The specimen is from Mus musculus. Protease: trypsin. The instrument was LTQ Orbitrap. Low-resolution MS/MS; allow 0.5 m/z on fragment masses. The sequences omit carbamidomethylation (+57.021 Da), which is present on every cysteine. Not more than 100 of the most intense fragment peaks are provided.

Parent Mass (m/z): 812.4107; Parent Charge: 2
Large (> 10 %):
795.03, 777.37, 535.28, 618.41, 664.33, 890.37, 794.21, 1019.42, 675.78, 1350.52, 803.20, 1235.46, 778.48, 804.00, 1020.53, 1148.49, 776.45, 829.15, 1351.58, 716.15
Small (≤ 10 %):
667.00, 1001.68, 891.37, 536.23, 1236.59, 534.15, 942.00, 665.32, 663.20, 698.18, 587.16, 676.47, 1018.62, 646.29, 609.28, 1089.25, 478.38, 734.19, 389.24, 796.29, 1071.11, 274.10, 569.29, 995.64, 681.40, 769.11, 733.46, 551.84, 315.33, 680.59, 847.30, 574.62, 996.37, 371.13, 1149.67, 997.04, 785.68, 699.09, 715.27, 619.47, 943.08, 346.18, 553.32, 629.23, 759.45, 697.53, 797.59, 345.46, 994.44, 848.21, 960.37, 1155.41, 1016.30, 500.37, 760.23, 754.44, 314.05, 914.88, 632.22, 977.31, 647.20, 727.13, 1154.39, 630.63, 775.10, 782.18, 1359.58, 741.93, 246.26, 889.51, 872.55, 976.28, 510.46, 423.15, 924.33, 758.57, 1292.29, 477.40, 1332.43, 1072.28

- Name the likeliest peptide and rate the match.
  SWDSEEILEGYK[+6.0201]R[+6.0201], 99%

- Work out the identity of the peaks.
  - b2, 274.10
- y4, 535.28
- y4 isotope, 536.23
- b5-H2O, 587.16
- y10++, 618.41
- y5, 664.33
- y5 isotope, 665.32
- y11-H2O++, 667.00
- y11++, 675.78
- b6-H2O, 716.15
- b6, 734.19
- y6, 777.37
- y6 isotope, 778.48
- precursor-H2O++, 803.20
- b7-H2O, 829.15
- b7, 847.30
- y7, 890.37
- y7 isotope, 891.37
- b8, 960.37
- y8, 1019.42
- y8 isotope, 1020.53
- b9, 1089.25
- y9, 1148.49
- y9 isotope, 1149.67
- y10, 1235.46
- y10 isotope, 1236.59
- y11, 1350.52
- y11 isotope, 1351.58

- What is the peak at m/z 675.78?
  mz=675.78; ion=y11++; description=the last 11 residues (DSEEILEGYKR), charge 2+